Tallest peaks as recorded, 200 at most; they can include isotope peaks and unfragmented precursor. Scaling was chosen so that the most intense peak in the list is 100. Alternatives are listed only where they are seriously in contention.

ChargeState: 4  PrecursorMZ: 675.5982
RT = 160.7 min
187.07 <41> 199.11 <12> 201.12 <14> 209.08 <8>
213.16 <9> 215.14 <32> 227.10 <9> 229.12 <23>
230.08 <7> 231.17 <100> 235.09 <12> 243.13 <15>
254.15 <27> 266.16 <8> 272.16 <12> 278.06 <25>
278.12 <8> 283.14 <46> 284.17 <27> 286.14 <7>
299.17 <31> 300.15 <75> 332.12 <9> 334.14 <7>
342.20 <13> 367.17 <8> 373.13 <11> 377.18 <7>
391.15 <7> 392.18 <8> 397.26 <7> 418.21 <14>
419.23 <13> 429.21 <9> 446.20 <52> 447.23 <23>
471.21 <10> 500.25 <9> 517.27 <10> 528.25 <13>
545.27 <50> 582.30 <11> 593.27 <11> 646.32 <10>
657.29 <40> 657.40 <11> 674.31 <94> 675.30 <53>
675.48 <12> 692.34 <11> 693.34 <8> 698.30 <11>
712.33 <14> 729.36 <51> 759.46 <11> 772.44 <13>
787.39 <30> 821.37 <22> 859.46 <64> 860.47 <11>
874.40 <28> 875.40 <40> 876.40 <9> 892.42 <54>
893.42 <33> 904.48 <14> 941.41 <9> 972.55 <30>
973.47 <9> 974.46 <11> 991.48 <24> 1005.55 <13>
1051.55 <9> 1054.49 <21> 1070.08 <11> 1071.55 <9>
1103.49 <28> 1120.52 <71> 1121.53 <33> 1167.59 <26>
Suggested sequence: AVQC[+45.9877]IPENDELKDILISDFLIHK
Estimated probability: 90%
Could also be: none close
PTMs: methylthio (MMTS) blocking on C4; Calculated mass: 2698.3710 Da; Intensity explained: 12%; Backbone bonds with an ion: 8 of 22; Protein's organism: Saccharomyces cerevisiae; Measured neutral mass: 2698.364 Da; Residues whose order the peaks leave open: A1-Q3, C4-I5, P6-L15, F19-L20, H22-K23
Peak annotations: 266.16 = y2-H2O; 284.17 = y2; 299.17 = b3; 397.26 = y3; 657.40 = y5; 772.44 = y6; 859.46 = y7; 860.47 = y7 iso1; 972.55 = y8; 1070.08 = y18++

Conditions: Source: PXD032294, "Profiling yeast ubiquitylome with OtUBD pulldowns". The material is from Saccharomyces cerevisiae. Experimental condition: material: whole cell lysate, affinity pulldown eluate; medium: YPD; time: mid-exponential phase. The protein sample was treated with trypsin for digestion. Mass spectrometer used: Q Exactive.